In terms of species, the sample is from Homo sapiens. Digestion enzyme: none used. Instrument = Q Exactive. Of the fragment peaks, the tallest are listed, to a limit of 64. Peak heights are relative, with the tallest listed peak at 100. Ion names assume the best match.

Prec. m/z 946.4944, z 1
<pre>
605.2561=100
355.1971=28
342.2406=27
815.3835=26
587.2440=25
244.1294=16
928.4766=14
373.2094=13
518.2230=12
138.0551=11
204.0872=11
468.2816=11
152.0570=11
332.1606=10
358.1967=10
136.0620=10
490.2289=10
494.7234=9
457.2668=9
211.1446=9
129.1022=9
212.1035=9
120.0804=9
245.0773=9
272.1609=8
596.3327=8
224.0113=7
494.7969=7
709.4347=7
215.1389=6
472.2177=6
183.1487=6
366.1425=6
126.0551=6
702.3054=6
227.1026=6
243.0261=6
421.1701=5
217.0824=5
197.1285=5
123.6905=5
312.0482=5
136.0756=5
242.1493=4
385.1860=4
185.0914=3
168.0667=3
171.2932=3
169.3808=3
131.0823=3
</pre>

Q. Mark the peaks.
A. 605.2561 b6; 342.2406 y3; 815.3835 b8; 587.2440 b6-H2O; 928.4766 p-H2O; 518.2230 int(PFGTD); 332.1606 b3; 490.2289 b5; 457.2668 y4; 211.1446 int(PL); 120.0804 immonium F; 472.2177 b5-H2O; 183.1487 int(PL-CO); 702.3054 b7; 421.1701 int(FGTD); 217.0824 int(TD); 185.0914 b2

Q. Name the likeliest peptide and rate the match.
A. SPFGTDPLL
Posterior probability: 0.99

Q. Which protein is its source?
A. Transcription factor EC (TFEC, O14948), residues 314 to 322.

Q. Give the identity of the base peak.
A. m/z 605.2561, ion b6, the first 6 residues (SPFGTD), charge 1+.

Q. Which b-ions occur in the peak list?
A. b2, b3, b5, b6, b7 and b8.